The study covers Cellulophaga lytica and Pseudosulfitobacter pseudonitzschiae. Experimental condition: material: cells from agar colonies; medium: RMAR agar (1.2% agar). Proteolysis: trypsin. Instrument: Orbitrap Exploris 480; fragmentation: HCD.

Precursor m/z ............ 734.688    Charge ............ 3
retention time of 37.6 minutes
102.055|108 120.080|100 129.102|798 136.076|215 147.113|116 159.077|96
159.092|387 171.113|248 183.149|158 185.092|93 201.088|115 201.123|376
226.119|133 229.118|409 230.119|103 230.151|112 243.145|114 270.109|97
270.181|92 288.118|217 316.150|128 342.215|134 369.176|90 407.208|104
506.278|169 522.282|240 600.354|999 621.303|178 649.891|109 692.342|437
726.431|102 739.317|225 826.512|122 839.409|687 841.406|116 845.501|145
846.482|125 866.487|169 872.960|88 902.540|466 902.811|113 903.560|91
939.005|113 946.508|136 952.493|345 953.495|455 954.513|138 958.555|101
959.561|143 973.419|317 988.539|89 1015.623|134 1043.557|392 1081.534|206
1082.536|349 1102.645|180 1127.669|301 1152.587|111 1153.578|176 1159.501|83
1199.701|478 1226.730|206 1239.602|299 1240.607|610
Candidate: HIGADMNYAWPGAEIAVMGAK
Est. probability: 0.90
Modified residues: none
Calculated monoisotopic mass: 2201.0398 Da
Fragment assignments:
102.055 → immonium E
129.102 → y_1-H2O
136.076 → immonium Y
147.113 → y_1
159.092 → immonium W
201.123 → y_2-NH3
522.282 → y_11^2
739.317 → b_7
946.508 → y_10
973.419 → b_9
1043.557 → y_11
1159.501 → b_10
Apparently also in the isolation window: VAVPSIGGTINILSK, charge 2, m/z 734.94; its peaks: b_2 171.113, b_3 270.181, y_10 1015.623, y_11 1102.645, y_12 1199.701